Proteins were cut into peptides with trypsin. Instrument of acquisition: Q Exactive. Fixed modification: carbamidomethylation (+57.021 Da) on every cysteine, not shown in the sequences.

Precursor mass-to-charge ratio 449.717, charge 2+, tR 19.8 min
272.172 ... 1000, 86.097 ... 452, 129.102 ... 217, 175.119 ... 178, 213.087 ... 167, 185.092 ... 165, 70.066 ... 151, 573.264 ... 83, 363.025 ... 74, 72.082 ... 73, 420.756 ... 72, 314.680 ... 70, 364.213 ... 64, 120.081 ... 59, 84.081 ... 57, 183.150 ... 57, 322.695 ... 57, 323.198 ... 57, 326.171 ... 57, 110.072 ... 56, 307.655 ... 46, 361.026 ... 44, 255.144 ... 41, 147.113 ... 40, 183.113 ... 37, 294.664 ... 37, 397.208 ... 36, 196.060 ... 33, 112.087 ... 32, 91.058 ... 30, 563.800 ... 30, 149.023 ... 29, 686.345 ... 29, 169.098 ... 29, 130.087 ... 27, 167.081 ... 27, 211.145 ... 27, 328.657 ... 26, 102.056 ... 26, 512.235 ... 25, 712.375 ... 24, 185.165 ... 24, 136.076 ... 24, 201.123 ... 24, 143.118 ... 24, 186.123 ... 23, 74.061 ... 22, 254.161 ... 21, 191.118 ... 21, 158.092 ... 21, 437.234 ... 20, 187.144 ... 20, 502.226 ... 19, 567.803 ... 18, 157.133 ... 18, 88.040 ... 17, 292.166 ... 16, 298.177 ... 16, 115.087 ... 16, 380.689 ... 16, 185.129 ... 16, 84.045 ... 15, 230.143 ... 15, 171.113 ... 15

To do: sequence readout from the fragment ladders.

The precursor has m/z 449.717 and charge 2+, which gives a neutral mass of 897.419 Da.

Here is the y series, read from the C-terminus and starting from water plus a proton (19.018):
y1 175.119: +156.101 = R
y2 272.172: +97.053 = P
y4 502.226: +230.054 = perhaps D + D
y5 573.264: +71.038 = A
y6 686.345: +113.081 = L/I
From the final y ion to the full peptide (MH+): 212.08 = a gap that fits D + P (order open)

Reading from the N-terminal end, the b series starts at a proton (1.007):
b2 213.087: +212.080 = a gap that fits D + P (order open)
b3 326.171: +113.084 = L/I
b4 397.208: +71.037 = A
b5 512.235: +115.027 = D
From the final b ion to the full peptide (MH+, water subtracted): 368.18 = residues left unassigned

The complement of y 272.172 lies 115.03 from b 512.235: D

These singly charged ions give only part of the sequence: [212.080]LADDPR. L = Leu or Ile.

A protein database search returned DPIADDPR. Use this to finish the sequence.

212.080: DP, 212.080 by calculation
Its calculated mass is 897.419 Da, and the precursor gives 897.419.

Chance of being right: 99%
Peak labels: 175.119 y1 +R | 272.172 y2 +P | 502.226 y4 +DD | 573.264 y5 +A | 686.345 y6 +I | 213.087 b2 +DP | 326.171 b3 +I | 397.208 b4 +A | 512.235 b5 +D | 158.092 y1-NH3 | 254.161 y2-H2O | 255.144 y2-NH3 | 88.040 a1 | 185.092 a2 | 298.177 a3 | 157.133 internal IA-CO | 183.150 internal PI-CO | 185.129 internal IA | 211.145 internal PI | 70.066 imm. P | 86.097 imm. L/I | 112.087 imm. R-NH3